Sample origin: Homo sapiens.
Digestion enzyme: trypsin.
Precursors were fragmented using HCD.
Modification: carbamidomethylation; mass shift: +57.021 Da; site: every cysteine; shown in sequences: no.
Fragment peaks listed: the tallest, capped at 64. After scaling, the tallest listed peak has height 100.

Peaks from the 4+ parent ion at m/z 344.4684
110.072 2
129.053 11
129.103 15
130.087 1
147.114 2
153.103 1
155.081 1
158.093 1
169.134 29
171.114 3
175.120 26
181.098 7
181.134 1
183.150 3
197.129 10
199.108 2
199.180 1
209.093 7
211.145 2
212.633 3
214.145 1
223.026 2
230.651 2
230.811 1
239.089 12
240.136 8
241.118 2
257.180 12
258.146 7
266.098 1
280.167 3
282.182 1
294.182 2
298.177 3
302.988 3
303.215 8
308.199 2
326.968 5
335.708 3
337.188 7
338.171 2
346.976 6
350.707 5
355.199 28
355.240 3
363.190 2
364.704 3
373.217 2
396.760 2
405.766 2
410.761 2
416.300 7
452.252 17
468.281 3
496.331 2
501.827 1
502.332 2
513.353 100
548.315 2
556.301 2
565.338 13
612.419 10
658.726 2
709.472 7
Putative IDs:
1) KEPPLTPVPLKR (confidence 0.99)
Modified residues: none; Chemical formula: C64H111N17O16; Calculated mass: 1373.8395 Da; Mass error: +3.6 ppm; Matched intensity: 77%; Protein: DNA polymerase alpha catalytic subunit (POLA1, P09884); Measured neutral mass: 1373.844 Da; Order not fixed by the main ion series: K1-E2
Ion assignments: y1-NH3 at 158.09; internal-PV-CO at 169.13; internal-TP-CO at 171.11; y1 at 175.12; internal-TP-H2O at 181.10; internal-PL-CO at 183.15; internal-PV at 197.13; internal-TP at 199.11; internal-PL at 211.15; b2-H2O at 240.14; b2-NH3 at 241.12; y4 2+ at 257.18; b2 at 258.15; internal-TPV-H2O at 280.17; internal-PVP at 294.18; internal-TPV at 298.18; y2 at 303.22; internal-PPL at 308.20; b3-H2O at 337.19; b3-NH3 at 338.17; b3 at 355.20; y6 2+ at 355.24; b7-H2O 2+ at 373.22; y7-H2O 2+ at 396.76; y7 2+ at 405.77; y3 at 416.30; b4 at 452.25; y4-NH3 at 496.33; y9-H2O 2+ at 501.83; y9-H2O 2+ iso1 at 502.33; y4 at 513.35; b5-NH3 at 548.32; b5 at 565.34; y5 at 612.42; y6 at 709.47